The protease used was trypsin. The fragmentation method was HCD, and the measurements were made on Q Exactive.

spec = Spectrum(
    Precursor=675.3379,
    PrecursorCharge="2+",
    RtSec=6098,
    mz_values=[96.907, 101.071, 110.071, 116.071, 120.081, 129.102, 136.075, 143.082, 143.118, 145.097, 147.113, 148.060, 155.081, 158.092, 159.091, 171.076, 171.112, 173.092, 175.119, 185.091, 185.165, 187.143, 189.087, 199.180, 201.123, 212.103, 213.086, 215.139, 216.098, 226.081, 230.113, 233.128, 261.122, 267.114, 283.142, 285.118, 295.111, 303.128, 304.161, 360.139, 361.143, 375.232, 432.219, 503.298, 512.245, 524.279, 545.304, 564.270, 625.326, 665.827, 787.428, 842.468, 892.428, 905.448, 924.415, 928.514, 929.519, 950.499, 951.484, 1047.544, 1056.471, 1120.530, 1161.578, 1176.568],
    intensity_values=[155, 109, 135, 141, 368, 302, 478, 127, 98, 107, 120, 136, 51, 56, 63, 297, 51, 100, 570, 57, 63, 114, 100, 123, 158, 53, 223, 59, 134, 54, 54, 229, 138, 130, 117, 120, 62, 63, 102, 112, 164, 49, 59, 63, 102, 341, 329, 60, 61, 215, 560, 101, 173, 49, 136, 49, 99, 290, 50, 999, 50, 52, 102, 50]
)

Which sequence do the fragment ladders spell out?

A precursor at m/z 675.3379 with charge 2+ means a neutral mass of 1348.661 Da.

y ions read from the C-terminal end; the starting point is water plus a proton (19.018):
y1 175.119: +156.101 = R
y2 304.161: +129.042 = E
y3 432.219: +128.058 = Q
y4 545.304: +113.085 = L/I
y6 787.428: +242.124 = possibly E + L/I, or K + N (order not shown)
y7 950.499: +163.071 = Y
y8 1047.544: +97.045 = P
y9 1161.578: +114.034 = N
Taking the last y ion from MH+ leaves 188.09 = possibly S + T (order not shown)

b ions read from the N-terminal end; the starting point is a proton (1.007):
b2 189.087: +188.080 = possibly G + M, or S + T (order not shown)
b3 303.128: +114.041 = N

These singly charged ions give only part of the sequence: [188.080]NPY[242.124]LQER. Mass does not tell L from I, so L stands for either.

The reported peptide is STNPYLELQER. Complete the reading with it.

188.080 = ST (calculated 188.080)
242.124 = LE (calculated 242.127)
Peptide mass: 1348.662 Da (calculated).

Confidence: 99%
Interpreted peaks:
| m/z | ion |
|---|---|
| 101.071 | Q immonium |
| 136.075 | Y immonium |
| 158.092 | y1-NH3 |
| 171.076 | b2-H2O |
| 175.119 | y1 |
| 189.087 | b2 |
| 212.103 | NP internal |
| 216.098 | TN internal |
| 233.128 | PY-CO internal |
| 261.122 | PY internal |
| 285.118 | b3-H2O |
| 303.128 | b3 |
| 304.161 | y2 |
| 432.219 | y3 |
| 524.279 | y8++ |
| 545.304 | y4 |
| 787.428 | y6 |
| 950.499 | y7 |
| 1047.544 | y8 |
| 1161.578 | y9 |